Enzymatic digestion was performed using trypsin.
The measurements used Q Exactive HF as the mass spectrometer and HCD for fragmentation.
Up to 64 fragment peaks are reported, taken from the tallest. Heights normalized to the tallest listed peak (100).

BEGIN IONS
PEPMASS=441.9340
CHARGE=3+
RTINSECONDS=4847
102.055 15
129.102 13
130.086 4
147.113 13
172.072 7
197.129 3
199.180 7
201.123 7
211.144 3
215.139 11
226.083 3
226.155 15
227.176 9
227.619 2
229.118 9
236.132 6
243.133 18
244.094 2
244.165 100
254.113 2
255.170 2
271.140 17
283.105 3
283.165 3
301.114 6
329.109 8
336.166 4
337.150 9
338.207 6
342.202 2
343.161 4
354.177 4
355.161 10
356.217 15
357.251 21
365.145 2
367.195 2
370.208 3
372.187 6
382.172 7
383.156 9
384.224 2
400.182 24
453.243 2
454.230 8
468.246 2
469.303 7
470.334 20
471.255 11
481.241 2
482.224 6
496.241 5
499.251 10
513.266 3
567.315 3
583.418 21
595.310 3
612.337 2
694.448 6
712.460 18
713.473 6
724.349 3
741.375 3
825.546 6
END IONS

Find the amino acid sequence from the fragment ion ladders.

The precursor ion at m/z 441.9340 carries charge 3+, so its neutral mass is 1322.780 Da.

The y series is read from the C-terminus and starts from water plus a proton (19.018):
y1 147.113: +128.095 = K
y2 244.165: +97.052 = P
y3 357.251: +113.086 = L/I
y4 470.334: +113.083 = L/I
y5 583.418: +113.084 = L/I
y6 712.460: +129.042 = E
y7 825.546: +113.086 = L/I
Delta mass, final y ion to intact peptide (MH+): 498.24 = residues left unassigned

b ladder, starting at 1.007 for a proton, read from the N-terminus:
b2 229.118: +228.111 = a gap that may be D + L/I, or E + V, or M + P (this step gives no order)
b3 343.161: +114.043 = N
b4 400.182: +57.021 = G
b5 499.251: +99.069 = V
b6 612.337: +113.086 = L/I
b7 741.375: +129.038 = E

What the steps support is [228.111 Da]NGVLELLLPK; they leave the rest open. L is written for L/I.

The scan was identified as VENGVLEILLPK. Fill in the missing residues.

VE weighs 228.111, for the gap of 228.111.
Its calculated mass is 1322.781 Da, and the precursor gives 1322.780.

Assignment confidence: high, 99%
Peak annotations: 102.055 immonium E | 129.102 y1-H2O | 130.086 y1-NH3 | 147.113 y1 | 172.072 internal NG | 199.180 internal IL-CO | 201.123 a2 | 211.144 internal LP | 215.139 internal LE-CO | 226.083 internal EN-H2O | 226.155 y2-H2O | 227.176 internal IL | 229.118 b2 | 243.133 internal LE | 244.094 internal EN | 244.165 y2 | 271.140 internal NGV | 283.105 internal ENG-H2O | 301.114 internal ENG | 338.207 internal LEI-H2O | 342.202 internal VLE | 343.161 b3 | 356.217 internal LEI | 357.251 y3 | 372.187 a4 | 382.172 b4-H2O | 383.156 b4-NH3 | 384.224 internal NGVL | 400.182 b4 | 469.303 internal LEIL | 470.334 y4 | 471.255 a5 | 481.241 b5-H2O | 482.224 b5-NH3 | 499.251 b5 | 583.418 y5 | 595.310 b6-NH3 | 612.337 b6 | 694.448 y6-H2O | 712.460 y6 | 724.349 b7-NH3 | 741.375 b7 | 825.546 y7